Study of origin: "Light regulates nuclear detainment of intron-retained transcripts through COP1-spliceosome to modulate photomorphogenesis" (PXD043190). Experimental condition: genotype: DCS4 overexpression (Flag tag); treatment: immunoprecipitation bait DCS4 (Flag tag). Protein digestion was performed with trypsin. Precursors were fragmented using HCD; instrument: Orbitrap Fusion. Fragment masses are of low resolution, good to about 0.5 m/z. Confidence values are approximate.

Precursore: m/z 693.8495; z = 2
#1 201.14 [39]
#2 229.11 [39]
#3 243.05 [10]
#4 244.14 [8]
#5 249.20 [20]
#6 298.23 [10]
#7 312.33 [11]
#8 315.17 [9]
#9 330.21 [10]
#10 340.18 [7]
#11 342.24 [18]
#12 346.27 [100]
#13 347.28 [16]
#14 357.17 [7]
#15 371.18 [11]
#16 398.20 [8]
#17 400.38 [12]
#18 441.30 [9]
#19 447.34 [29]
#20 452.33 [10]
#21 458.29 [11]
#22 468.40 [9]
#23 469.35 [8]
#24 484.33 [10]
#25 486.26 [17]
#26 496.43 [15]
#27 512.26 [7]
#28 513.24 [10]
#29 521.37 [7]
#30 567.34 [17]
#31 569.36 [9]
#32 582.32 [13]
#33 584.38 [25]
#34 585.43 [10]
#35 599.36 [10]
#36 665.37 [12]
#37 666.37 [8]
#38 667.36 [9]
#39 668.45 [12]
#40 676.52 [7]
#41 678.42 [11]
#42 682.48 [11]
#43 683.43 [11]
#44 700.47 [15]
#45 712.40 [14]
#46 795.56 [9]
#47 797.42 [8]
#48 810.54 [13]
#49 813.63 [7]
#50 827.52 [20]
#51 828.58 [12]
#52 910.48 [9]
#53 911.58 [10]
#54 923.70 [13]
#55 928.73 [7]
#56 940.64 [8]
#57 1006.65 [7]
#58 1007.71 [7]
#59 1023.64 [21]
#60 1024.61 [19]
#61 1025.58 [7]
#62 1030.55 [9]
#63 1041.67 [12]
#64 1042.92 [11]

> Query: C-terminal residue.
M = methionine.

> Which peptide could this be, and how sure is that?
DLIGNAQDITPVM
Conf.: 0.99

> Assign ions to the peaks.
201.14: a2+ | 229.11: b2+ | 249.20: y2+ | 342.24: b3+ | 346.27: y3+ | 447.34: y4+ | 513.24: b5+ | 567.34: b6-NH3+ | 584.38: b6+ | 585.43: b6+ iso1 | 712.40: b7+ | 827.52: b8+ | 828.58: b8+ iso1 | 940.64: b9+ | 1023.64: b10-H2O+ | 1041.67: b10+

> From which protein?
Phosphoserine aminotransferase 1, chloroplastic (PSAT1, Q96255), residues 280 to 292; number of other genes with the same peptide: 2.

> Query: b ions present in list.
b2, b3, b5, b6, b7, b8, b9 and b10.

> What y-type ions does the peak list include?
y2, y3 and y4.

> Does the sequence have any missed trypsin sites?
There are none.